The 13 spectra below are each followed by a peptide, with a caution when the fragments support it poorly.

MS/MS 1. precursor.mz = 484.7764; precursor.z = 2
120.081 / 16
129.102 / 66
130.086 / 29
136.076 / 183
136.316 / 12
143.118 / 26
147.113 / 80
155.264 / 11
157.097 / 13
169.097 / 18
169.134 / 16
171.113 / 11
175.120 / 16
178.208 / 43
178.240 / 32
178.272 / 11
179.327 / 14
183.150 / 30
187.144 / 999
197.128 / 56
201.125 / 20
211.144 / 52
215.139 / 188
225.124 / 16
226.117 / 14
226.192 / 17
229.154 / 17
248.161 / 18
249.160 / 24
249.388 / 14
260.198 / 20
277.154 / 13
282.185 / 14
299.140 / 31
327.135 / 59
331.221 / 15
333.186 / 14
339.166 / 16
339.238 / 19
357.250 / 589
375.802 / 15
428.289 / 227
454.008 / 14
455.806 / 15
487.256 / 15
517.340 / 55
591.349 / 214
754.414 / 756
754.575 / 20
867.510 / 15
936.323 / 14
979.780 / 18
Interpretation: TLYYAPLK 0.99
PTMs: none | Molecular formula: C48H73N9O12 | Bond coverage: 7 of 7 | Measured neutral mass: 967.538 Da
Annotation: 147.113 is y1+, 260.198 is y2+, 357.250 is y3+, 428.289 is y4+, 591.349 is y5+, 754.414 is y6+, 867.510 is y7+, 215.139 is b2+, 129.102 is y1-H2O+, 130.086 is y1-NH3+, 339.238 is y3-H2O+, 197.128 is b2-H2O+, 187.144 is a2+, 169.097 is internal AP, 183.150 is internal PL-CO, 211.144 is internal PL, 249.160 is internal LY-CO, 277.154 is internal LY, 299.140 is internal YY-CO, 327.135 is internal YY, 136.076 is immonium Y

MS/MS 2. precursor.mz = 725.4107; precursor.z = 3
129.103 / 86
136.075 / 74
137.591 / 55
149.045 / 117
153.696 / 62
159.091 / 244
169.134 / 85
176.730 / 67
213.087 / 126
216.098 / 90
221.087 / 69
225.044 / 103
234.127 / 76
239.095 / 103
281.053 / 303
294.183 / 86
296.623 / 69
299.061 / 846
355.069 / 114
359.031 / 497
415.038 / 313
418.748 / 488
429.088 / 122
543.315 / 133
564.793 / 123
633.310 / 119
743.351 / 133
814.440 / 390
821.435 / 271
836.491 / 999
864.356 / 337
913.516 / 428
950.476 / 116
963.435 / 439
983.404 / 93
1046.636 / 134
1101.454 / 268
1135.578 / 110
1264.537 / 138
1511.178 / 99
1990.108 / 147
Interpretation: RQLSESIVNTPLPPVPALDK 0.90
PTMs: none | Molecular formula: C97H164N26O30 | Bond coverage: 5 of 19 | Measured neutral mass: 2173.210 Da
Annotation: 543.315 is y5+, 836.491 is y8+, 418.748 is y8++, 1046.636 is y10+, 814.440 is b7+, 913.516 is b8+, 564.793 is b10++, 129.103 is y1-H2O+, 294.183 is internal PPV

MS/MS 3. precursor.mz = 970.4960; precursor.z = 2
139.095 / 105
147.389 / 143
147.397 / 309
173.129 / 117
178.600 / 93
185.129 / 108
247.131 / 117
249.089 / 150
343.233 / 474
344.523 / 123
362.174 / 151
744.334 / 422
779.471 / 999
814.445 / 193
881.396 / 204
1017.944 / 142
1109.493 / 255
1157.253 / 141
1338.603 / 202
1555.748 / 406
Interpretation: LASITSDENETPPELPVK 0.60 or none of these 0.40
Measured neutral mass: 1938.977 Da
Annotation: 343.233 is y3+, 779.471 is y7+, 1555.748 is y14+, 185.129 is b2+, 1338.603 is b13-NH3+

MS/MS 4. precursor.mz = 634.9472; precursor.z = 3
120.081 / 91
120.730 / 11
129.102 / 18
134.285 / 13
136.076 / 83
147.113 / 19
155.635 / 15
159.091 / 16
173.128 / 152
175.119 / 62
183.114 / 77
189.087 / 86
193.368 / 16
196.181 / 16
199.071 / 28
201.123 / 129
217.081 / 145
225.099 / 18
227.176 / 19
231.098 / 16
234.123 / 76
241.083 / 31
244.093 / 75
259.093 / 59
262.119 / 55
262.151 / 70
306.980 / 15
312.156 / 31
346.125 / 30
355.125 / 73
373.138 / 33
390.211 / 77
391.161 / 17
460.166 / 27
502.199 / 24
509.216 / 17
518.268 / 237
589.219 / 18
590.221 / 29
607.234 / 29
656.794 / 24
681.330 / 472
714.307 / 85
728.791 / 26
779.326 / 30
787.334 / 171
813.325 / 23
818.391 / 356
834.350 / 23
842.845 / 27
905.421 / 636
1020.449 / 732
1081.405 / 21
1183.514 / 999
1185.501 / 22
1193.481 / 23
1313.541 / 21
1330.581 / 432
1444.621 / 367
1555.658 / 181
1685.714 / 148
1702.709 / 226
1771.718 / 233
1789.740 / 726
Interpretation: ISEENFYDSHYQQSR 0.99
PTMs: none | Molecular formula: C82H115N23O30 | Bond coverage: 14 of 14 | From protein: MOXD1 homolog 1-like (LOC113499082, A0A7E5W3P6) | Measured neutral mass: 1901.820 Da
Annotation: 175.119 is y1+, 262.151 is y2+, 390.211 is y3+, 518.268 is y4+, 681.330 is y5+, 818.391 is y6+, 905.421 is y7+, 1020.449 is y8+, 1183.514 is y9+, 1330.581 is y10+, 1444.621 is y11+, 787.334 is y12++, 1702.709 is y13+, 1789.740 is y14+, 201.123 is b2+, 656.794 is y10-H2O++, 714.307 is y11-NH3++, 1555.658 is y12-H2O+, 842.845 is y13-H2O++, 1771.718 is y14-H2O+, 183.114 is b2-H2O+, 312.156 is b3-H2O+, 173.128 is a2+, 189.087 is internal SE-CO, 199.071 is internal SE-H2O, 217.081 is internal SE, 225.099 is internal SH, 231.098 is internal EE-CO, 234.123 is internal NF-CO, 241.083 is internal EE-H2O, 244.093 is internal EN, 259.093 is internal EE, 262.119 is internal NF, 346.125 is internal SEE, 355.125 is internal EEN-H2O, 373.138 is internal EEN, 391.161 is internal ENF, 460.166 is internal SEEN, 120.081 is immonium F, 136.076 is immonium Y

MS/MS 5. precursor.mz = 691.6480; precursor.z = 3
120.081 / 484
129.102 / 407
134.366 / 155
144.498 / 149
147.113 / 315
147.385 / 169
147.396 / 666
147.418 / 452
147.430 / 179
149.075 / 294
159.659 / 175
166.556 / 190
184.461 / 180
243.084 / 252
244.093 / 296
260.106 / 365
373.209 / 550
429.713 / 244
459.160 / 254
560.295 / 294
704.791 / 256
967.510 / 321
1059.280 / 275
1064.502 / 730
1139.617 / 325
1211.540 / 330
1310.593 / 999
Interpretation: MQENFIVM[Oxidation]ESEWKEEK 0.90
PTMs: oxidation on M8 | Molecular formula: C90H137N21O31S2 | Bond coverage: 3 of 15 | From protein: Protein lava lamp-like (LOC113508037, A0A7E5X0V2) | Measured neutral mass: 2071.922 Da
Annotation: 147.113 is y1+, 1310.593 is y10+, 260.106 is b2+, 129.102 is y1-H2O+, 120.081 is immonium F

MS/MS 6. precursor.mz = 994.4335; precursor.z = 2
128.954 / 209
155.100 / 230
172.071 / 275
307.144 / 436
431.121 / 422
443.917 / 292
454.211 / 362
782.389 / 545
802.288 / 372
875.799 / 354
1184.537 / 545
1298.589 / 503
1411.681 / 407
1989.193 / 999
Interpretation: NGEM[Oxidation]ELNC[Carbamidomethyl]ELLNTFC[Carbamidomethyl]K 0.90
PTMs: oxidation on M4, carbamidomethylation on C8 and carbamidomethylation on C15 | Molecular formula: C81H130N22O30S3 | Bond coverage: 7 of 15 | From protein: E1 ubiquitin-activating enzyme (LOC113501820, A0A7E5WEQ8) | Measured neutral mass: 1986.852 Da
Annotation: 307.144 is y2+, 454.211 is y3+, 782.389 is y6+, 1184.537 is y9+, 1298.589 is y10+, 1411.681 is y11+, 172.071 is b2+, 431.121 is b4-NH3+

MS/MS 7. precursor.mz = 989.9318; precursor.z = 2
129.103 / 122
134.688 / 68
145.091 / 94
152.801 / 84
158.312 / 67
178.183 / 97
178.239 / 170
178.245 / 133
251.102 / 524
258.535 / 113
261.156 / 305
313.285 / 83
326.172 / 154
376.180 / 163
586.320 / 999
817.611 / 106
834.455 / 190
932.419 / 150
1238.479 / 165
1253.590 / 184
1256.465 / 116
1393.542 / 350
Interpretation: DYADGGFHEYTHPLDNK 0.90
PTMs: none | Molecular formula: C88H119N23O30 | Bond coverage: 5 of 16 | From protein: Hemolin (LOC113502124, A0A7E5WF33) | Measured neutral mass: 1977.849 Da
Annotation: 261.156 is y2+, 376.180 is y3+, 586.320 is y5+, 1253.590 is y10+, 932.419 is y16++, 1393.542 is b12+, 129.103 is y1-H2O+, 1238.479 is b11-H2O+, 251.102 is a2+, 326.172 is internal PLD

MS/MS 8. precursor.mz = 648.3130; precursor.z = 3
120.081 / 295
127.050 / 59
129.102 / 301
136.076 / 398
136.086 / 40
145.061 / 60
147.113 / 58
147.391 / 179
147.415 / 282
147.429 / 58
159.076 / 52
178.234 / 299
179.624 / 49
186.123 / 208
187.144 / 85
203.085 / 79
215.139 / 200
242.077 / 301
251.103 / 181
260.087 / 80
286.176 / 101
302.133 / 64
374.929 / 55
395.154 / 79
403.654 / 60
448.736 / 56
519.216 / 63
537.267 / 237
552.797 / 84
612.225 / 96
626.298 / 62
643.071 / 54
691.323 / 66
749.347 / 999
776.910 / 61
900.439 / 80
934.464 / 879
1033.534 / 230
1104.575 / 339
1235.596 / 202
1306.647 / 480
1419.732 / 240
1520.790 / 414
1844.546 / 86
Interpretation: GSDYTLAMAVGKPDFNEK 0.99
PTMs: none | Molecular formula: C85H131N21O29S | Bond coverage: 11 of 17 | Measured neutral mass: 1941.917 Da
Annotation: 147.113 is y1+, 537.267 is y4+, 749.347 is y6+, 934.464 is y8+, 1033.534 is y9+, 1104.575 is y10+, 1306.647 is y12+, 1419.732 is y13+, 1520.790 is y14+, 145.061 is b2+, 260.087 is b3+, 129.102 is y1-H2O+, 127.050 is b2-H2O+, 242.077 is b3-H2O+, 186.123 is internal GK, 187.144 is internal TL-CO, 203.085 is internal AM, 215.139 is internal TL, 286.176 is internal TLA, 120.081 is immonium F, 136.076 is immonium Y

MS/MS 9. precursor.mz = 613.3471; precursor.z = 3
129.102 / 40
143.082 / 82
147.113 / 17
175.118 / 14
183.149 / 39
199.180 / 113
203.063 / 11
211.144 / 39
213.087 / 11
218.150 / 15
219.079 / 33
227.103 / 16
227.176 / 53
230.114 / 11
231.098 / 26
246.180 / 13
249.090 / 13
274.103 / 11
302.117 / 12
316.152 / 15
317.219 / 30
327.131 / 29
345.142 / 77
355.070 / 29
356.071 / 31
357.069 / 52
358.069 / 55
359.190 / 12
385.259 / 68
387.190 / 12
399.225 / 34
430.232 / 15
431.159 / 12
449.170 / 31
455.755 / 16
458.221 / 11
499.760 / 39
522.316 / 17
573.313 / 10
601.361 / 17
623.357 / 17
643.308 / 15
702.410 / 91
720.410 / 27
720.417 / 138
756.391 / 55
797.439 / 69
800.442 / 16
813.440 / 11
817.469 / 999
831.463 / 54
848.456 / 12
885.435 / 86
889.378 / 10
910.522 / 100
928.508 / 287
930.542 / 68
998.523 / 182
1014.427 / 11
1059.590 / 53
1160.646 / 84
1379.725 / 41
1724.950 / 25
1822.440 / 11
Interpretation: IPLKVETEPETNAVVAK 0.99
PTMs: none | Molecular formula: C82H140N20O27 | Bond coverage: 9 of 16 | From protein: Titin homolog (LOC113500926, A0A7E5WB68) | Measured neutral mass: 1837.019 Da
Annotation: 147.113 is y1+, 218.150 is y2+, 317.219 is y3+, 601.361 is y6+, 702.410 is y7+, 831.463 is y8+, 928.508 is y9+, 1724.950 is y16+, 211.144 is b2+, 910.522 is b8+, 129.102 is y1-H2O+, 813.440 is y8-H2O+, 455.755 is y9-H2O++, 183.149 is a2+, 327.131 is internal ETN-H2O, 345.142 is internal ETN

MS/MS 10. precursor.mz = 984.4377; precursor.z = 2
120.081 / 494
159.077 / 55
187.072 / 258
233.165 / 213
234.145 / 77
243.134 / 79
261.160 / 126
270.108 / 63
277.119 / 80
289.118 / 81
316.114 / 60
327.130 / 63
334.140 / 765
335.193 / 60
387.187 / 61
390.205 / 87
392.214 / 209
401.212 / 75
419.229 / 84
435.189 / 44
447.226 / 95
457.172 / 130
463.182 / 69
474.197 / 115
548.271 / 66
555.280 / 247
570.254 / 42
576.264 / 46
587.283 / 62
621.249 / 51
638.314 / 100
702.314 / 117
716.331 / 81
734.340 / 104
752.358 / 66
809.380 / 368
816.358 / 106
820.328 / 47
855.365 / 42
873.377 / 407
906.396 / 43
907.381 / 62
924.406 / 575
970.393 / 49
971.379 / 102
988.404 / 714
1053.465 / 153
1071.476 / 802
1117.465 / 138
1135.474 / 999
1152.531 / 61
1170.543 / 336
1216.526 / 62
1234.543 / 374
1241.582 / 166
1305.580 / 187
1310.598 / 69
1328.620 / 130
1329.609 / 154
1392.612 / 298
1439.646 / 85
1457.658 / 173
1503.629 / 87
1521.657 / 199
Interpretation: SSVSSVDQEDTVNTENEK 0.60 or none of these 0.40
Measured neutral mass: 1966.861 Da
Annotation: 390.205 is y3+, 734.340 is y6+, 1135.474 is b11+, 1234.543 is b12+, 716.331 is y6-H2O+, 816.358 is y7-NH3+, 1503.629 is y13-NH3+, 1117.465 is b11-H2O+, 1216.526 is b12-H2O+

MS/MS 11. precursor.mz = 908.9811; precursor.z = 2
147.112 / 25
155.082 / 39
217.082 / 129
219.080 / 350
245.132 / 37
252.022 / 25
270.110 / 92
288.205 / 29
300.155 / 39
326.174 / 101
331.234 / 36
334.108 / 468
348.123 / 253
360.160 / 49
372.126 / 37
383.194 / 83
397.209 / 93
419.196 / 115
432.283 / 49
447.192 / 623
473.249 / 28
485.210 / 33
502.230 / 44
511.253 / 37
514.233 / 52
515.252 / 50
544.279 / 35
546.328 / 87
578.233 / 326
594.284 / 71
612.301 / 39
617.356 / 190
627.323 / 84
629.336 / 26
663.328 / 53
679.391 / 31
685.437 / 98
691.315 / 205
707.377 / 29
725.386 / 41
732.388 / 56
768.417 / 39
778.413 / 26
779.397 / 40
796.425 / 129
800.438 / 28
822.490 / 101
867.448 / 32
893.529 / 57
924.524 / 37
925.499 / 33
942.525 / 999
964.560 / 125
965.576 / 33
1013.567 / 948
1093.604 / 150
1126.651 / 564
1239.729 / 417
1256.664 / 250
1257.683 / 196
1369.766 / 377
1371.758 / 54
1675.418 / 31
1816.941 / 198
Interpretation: M[Oxidation]ADLMLIAPLDANTLAK 0.99
PTMs: oxidation on M1 | Molecular formula: C79H137N19O25S2 | Bond coverage: 13 of 16 | From protein: Phosphopantothenoylcysteine decarboxylase (LOC113501912, A0A7E5WF45) | Measured neutral mass: 1815.948 Da
Annotation: 147.112 is y1+, 331.234 is y3+, 432.283 is y4+, 546.328 is y5+, 617.356 is y6+, 732.388 is y7+, 942.525 is y9+, 1013.567 is y10+, 1126.651 is y11+, 1239.729 is y12+, 219.080 is b2+, 334.108 is b3+, 447.192 is b4+, 578.233 is b5+, 691.315 is b6+, 924.524 is y9-H2O+, 925.499 is y9-NH3+, 155.082 is b2-CH4SO+, 270.110 is b3-CH4SO+, 383.194 is b4-CH4SO+, 514.233 is b5-CH4SO+, 419.196 is a4+, 245.132 is internal LM, 300.155 is internal ADL, 326.174 is internal PLD, 360.160 is internal DLM, 397.209 is internal APLD, 511.253 is internal PLDAN, 612.301 is internal PLDANT

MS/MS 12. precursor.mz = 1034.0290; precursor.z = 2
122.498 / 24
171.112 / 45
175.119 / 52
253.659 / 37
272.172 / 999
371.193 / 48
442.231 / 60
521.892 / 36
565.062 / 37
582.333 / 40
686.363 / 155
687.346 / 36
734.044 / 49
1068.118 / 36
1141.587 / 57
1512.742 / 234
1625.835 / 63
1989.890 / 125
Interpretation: AVEAALGGGEAGGELVWLDPR 0.90
PTMs: none | Molecular formula: C91H143N25O30 | Bond coverage: 8 of 20 | From protein: Protein sly1 homolog (LOC113497207, A0A7E5VWE7) | Measured neutral mass: 2066.043 Da
Annotation: 175.119 is y1+, 272.172 is y2+, 686.363 is y5+, 1141.587 is y10+, 1512.742 is y15+, 1625.835 is y16+, 171.112 is b2+, 371.193 is b4+, 442.231 is b5+

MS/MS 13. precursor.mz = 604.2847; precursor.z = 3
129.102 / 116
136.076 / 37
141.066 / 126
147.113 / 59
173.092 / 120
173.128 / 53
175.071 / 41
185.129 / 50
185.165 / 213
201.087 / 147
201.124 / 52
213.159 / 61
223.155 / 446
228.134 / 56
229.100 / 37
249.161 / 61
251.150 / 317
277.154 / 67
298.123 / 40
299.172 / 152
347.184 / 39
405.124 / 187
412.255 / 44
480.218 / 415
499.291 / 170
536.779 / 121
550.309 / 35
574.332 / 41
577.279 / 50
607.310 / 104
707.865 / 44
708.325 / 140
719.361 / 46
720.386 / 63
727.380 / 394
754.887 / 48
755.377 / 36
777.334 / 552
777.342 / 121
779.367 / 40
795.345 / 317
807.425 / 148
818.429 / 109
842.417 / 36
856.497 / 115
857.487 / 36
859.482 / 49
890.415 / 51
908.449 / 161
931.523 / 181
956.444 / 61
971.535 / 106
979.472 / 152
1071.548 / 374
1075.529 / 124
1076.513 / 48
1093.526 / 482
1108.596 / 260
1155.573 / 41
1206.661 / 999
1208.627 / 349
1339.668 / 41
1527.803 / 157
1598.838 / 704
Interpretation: AESSDDIGGATSISELMK 0.90
PTMs: none | Molecular formula: C73H123N19O32S | Bond coverage: 4 of 17 | From protein: Probable glutamine--tRNA ligase (LOC113508384, A0A7E5X451) | Measured neutral mass: 1809.832 Da
Annotation: 147.113 is y1+, 607.310 is y5+, 807.425 is y7+, 201.087 is b2+, 129.102 is y1-H2O+, 173.092 is a2+

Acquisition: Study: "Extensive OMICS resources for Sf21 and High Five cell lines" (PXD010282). Organisms in this study: Spodoptera frugiperda and Trichoplusia ni. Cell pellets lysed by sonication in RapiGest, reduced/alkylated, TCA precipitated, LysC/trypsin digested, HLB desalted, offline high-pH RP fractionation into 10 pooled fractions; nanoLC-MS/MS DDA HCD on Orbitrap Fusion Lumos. The digesting enzyme was trypsin. Processing: isotope clusters collapsed and converted to charge 1; other peaks left as measured.